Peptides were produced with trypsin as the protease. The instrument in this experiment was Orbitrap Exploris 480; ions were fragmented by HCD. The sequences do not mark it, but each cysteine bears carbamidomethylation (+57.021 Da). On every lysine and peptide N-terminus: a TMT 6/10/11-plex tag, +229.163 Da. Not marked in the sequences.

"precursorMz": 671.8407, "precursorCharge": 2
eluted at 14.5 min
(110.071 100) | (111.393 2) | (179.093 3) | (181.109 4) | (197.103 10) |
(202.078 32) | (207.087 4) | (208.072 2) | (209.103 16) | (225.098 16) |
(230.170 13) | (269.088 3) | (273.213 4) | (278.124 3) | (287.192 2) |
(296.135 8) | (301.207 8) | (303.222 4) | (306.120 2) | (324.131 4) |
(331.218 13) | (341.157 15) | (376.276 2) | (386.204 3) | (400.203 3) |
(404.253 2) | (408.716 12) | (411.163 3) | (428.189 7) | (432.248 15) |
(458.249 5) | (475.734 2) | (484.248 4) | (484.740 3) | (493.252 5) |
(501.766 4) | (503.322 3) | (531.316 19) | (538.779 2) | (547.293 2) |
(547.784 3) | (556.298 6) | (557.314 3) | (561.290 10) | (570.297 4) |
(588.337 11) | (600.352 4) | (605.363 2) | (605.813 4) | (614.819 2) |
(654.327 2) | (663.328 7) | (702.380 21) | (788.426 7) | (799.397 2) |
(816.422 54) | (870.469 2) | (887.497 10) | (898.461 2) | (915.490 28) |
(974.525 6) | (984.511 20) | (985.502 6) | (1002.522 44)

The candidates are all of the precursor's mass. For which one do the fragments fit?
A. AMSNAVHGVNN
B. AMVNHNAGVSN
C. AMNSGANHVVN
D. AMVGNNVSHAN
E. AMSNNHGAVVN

Best fit: D
Series b and y, matched ions: 3 for A, 5 for B, 3 for C, 12 for D and 3 for E.

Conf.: 0.99
Assignments:
- 110.071: Imm-H
- 181.109: int. HA-28
- 197.103: int. SH-28
- 207.087: int. SH-18
- 209.103: int. HA
- 225.098: int. SH
- 230.170: intact tag
- 273.213: a1
- 278.124: int. SHA-18
- 296.135: int. SHA
- 301.207: b1
- 324.131: y3-17
- 341.157: y3
- 404.253: a2
- 411.163: y4-17
- 428.189: y4
- 432.248: b2
- 503.322: a3
- 531.316: b3
- 561.290: b9-18^2
- 570.297: b9^2
- 588.337: b4
- 605.813: b10^2
- 663.328: p-17^2
- 702.380: b5
- 788.426: a6
- 799.397: b6-17
- 816.422: b6
- 887.497: a7
- 898.461: b7-17
- 915.490: b7
- 974.525: a8
- 984.511: b8-18
- 985.502: b8-17
- 1002.522: b8